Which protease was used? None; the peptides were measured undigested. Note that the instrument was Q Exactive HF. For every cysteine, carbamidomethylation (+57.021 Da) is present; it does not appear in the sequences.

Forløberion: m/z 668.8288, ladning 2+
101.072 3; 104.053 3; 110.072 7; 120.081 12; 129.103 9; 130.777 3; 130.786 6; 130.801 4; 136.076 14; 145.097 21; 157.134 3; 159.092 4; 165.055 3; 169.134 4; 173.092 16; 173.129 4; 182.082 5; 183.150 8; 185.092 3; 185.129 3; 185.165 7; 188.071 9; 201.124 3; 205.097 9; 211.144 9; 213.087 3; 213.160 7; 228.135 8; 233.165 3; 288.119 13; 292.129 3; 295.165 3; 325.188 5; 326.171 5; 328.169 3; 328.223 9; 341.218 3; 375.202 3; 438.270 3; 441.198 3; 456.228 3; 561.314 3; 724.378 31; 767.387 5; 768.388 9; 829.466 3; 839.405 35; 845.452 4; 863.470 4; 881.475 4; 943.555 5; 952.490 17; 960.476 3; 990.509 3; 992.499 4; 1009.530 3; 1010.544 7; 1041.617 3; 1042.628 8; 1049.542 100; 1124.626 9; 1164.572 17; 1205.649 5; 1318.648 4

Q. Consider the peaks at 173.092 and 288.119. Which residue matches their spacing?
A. With a residue mass of 115.027, aspartate (D) matches the gap of 115.027.

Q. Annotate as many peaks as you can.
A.
mz,ion
1049.54,y8
839.41,y6
724.38,y5
145.10,a2
952.49,y7
1164.57,y9
173.09,b2
136.08,Imm-Y
288.12,b3
211.14,internal-PL
205.10,y1
183.15,internal-PL-CO
326.17,internal-DPL
159.09,Imm-W
173.13,internal-LS-CO
561.31,y4
213.09,internal-DP
201.12,internal-LS
292.13,y2
441.20,internal-DPLD
185.09,internal-DP-CO

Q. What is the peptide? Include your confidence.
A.
1) TADPLDYRLSW: 0.99

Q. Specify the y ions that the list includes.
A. y1, y2, y4, y5, y6, y7, y8 and y9.